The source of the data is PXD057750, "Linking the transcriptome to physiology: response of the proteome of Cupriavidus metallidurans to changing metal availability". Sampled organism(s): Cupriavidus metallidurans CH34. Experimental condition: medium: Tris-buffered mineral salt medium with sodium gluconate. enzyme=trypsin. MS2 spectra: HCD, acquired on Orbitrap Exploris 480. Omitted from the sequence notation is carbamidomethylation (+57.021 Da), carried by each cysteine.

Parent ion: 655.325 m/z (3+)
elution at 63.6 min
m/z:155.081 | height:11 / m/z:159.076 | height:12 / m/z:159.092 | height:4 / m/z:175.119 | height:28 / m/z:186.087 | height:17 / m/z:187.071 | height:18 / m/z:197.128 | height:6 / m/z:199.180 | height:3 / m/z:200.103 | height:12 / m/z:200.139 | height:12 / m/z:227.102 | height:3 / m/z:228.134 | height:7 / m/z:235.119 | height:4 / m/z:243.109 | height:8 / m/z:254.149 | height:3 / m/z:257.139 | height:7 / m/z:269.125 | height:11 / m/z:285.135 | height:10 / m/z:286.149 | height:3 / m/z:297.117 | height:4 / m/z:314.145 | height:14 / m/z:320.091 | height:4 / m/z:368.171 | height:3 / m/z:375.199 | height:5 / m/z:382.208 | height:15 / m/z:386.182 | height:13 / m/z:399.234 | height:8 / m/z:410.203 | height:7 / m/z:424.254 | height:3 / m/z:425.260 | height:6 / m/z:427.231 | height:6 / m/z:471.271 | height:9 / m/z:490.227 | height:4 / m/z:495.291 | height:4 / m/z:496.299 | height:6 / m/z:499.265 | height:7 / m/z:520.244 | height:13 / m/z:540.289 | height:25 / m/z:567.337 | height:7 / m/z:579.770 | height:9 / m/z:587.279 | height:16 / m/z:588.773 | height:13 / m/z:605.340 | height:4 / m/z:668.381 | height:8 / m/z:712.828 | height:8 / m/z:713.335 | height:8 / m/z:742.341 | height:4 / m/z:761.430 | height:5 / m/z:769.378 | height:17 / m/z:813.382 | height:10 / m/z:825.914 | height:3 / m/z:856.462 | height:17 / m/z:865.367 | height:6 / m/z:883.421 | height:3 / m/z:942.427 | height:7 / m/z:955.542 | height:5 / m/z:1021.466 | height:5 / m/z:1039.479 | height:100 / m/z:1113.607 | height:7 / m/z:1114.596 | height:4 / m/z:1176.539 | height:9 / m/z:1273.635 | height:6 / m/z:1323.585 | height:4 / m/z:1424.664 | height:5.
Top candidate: AGANIITFHPEASDHIDR [99%]
Modified residues: none; Molecular formula: C85H130N26O28; Intensity explained: 67%; Organism: Cupriavidus metallidurans; Residues whose order the peaks leave open: A1-A3, T7-F8, S13-D14, H15-D17
Marked peaks:
| m/z | ion |
|---|---|
| 1039.479 | y9 |
| 175.119 | y1 |
| 540.289 | y4 |
| 186.087 | internal AN |
| 769.378 | y13²⁺ |
| 314.145 | b4 |
| 520.244 | y9²⁺ |
| 386.182 | internal TFH |
| 588.773 | y10²⁺ |
| 200.139 | internal NI-CO |
| 159.076 | internal AS |
| 200.103 | b3 |
| 285.135 | internal FH |
| 813.382 | y7 |
| 1176.539 | y10 |
| 579.770 | y10-H2O²⁺ |
| 713.335 | y12²⁺ isotope |
| 243.109 | internal GAN |
| 712.828 | y12²⁺ |
| 399.234 | a5 |
| 257.139 | internal FH-CO |
| 228.134 | internal NI |
| 499.265 | internal ITFH |
| 942.427 | y8 |
| 410.203 | b5-NH3 |
| 427.231 | b5 |
| 1021.466 | y9-H2O |
| 235.119 | internal HP |
| 742.341 | y6 |
| 297.117 | b4-NH3 |
| 286.149 | a4 |
| 825.914 | y14²⁺ |
| 368.171 | internal TFH-H2O |
| 227.102 | internal PE |
Another precursor seems to contribute: GEADGM[Oxidation]ICGTVSTTAAHLR [z=3] - b2 187.071, y3 425.260, y4 496.299, y5 567.337, y6 668.381, y8 856.462, y11 1113.607, y12 1273.635